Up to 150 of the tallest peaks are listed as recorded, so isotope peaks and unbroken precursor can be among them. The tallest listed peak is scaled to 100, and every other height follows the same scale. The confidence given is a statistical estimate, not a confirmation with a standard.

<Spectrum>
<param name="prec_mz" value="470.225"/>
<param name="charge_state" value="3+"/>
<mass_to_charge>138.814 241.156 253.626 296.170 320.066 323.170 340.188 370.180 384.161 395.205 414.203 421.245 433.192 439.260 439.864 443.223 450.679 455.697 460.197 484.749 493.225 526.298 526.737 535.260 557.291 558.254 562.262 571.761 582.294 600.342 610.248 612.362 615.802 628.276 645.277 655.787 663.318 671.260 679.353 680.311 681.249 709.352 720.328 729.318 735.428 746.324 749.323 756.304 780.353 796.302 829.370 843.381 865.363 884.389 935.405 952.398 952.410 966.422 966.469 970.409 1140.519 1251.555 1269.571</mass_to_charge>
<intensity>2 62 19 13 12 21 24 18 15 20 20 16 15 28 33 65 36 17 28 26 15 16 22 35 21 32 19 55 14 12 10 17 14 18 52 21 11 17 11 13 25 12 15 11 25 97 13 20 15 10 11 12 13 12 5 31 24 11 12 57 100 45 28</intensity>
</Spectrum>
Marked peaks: 1140.52 y(10), 746.32 y(6), 443.22 y(3), 241.16 a(2), 970.41 y(8), 645.28 y(5), 1251.56 y(11)-H2O, 558.25 y(4), 439.26 b(4), 1269.57 y(11), 340.19 b(3), 952.41 y(8)-H2O, 526.74 y(9)-NH3(2+), 323.17 b(6)-H2O(2+), 395.21 internal AVSH, 562.26 y(10)-NH3(2+), 526.30 b(5), 421.25 b(4)-H2O, 433.19 y(7)-H2O(2+), 865.36 y(7)-H2O, 966.47 b(9)
Interpretation: [+26.0157]-LEAVSHTSDMHR [0.90]
Mods: an acetaldehyde adduct on the N-terminus
Backbone bonds with an ion: 9 of 11
Source protein: Adenylyl cyclase-associated protein 1 (CAP1, Q01518)
Species: Homo sapiens
Measured neutral mass: 1407.653 Da

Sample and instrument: The origin of the sample is Homo sapiens. Enzymatic digestion was performed using trypsin. What were the spectra measured on? timsTOF Pro. Note that fragments of known charge are reported as if singly charged.